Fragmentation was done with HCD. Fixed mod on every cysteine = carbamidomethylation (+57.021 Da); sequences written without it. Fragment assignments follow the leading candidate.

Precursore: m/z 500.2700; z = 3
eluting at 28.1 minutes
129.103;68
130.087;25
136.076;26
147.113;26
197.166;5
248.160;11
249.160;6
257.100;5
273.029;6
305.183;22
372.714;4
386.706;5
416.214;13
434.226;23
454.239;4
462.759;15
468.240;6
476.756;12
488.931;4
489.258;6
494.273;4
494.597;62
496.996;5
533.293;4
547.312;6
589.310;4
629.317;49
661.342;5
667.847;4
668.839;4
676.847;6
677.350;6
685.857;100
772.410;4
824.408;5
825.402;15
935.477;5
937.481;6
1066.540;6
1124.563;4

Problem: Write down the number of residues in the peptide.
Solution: 12 residues.

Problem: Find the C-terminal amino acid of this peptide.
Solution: K, lysine.

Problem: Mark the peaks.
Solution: 685.857 [y11++], 129.103 [y1-H2O], 494.597 [parent-NH3+++], 629.317 [y10++], 147.113 [y1], 136.076 [imm Y], 130.087 [y1-NH3], 434.226 [y4], 305.183 [y3], 416.214 [y4-H2O], 476.756 [b7++], 248.160 [y2], 677.350 [y11-NH3++], 547.312 [y5], 676.847 [b11++], 468.240 [b7-NH3++], 935.477 [b7-NH3], 824.408 [y7], 386.706 [b6-NH3++], 533.293 [b8++], 494.273 [parent-H2O+++], 589.310 [b9-NH3++], 667.847 [b11-H2O++], 772.410 [b6-NH3]

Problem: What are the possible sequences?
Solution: KLNRYNYIEGTK, probability 0.90

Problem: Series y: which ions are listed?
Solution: y1, y2, y3, y4, y5, y7, y10 and y11.

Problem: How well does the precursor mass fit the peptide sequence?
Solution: The theoretical value, m/z 500.2719, yields a relative error of -3.9 ppm.